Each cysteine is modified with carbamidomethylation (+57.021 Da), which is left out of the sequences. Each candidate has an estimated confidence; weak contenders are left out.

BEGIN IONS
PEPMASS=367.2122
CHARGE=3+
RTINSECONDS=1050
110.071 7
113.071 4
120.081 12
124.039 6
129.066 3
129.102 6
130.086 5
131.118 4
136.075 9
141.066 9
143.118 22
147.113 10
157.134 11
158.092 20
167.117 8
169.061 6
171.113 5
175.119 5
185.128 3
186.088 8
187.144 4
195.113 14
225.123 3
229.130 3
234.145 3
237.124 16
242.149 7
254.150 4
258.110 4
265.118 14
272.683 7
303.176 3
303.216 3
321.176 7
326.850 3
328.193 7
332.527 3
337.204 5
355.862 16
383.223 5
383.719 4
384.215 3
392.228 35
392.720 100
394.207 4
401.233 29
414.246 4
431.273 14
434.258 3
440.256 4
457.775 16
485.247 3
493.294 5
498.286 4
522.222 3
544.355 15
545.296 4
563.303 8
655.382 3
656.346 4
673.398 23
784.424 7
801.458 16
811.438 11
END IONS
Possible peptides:
- NAIQEIQRK, 0.99
PTMs: none | Molecular formula: C46H82N16O15 | Calculated monoisotopic mass: 1098.6146 Da | Mass error: +0.2 ppm | Bonds covered: 8 of 8 | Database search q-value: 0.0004 | Precursor neutral mass: 1098.615 Da | Order not fixed by the main ion series: none
Peak identities:
147.113  y(1)
303.216  y(2)
431.273  y(3)
544.355  y(4)
272.683  y(4)++
673.398  y(5)
337.204  y(5)++
801.458  y(6)
401.233  y(6)++
457.775  y(7)++
493.294  y(8)++
186.088  b(2)
129.102  y(1)-H2O
130.086  y(1)-NH3
414.246  y(3)-NH3
655.382  y(5)-H2O
784.424  y(6)-NH3
392.228  y(6)-H2O++
392.720  y(6)-NH3++
169.061  b(2)-NH3
158.092  a(2)
157.134  AI-CO internal
185.128  AI internal
242.149  IQ internal
258.110  QE internal

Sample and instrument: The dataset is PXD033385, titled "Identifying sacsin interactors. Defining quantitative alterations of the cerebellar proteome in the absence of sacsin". The study covers Homo sapiens and Mus musculus. Sample conditions: strain: C57BL/6; material: cerebellum; genotype: Sacs knockout; extract: whole tissue lysate (8 M urea); method: Orbitrap Exploris 480. Digestion was done with trypsin. Fragment ions were generated by HCD.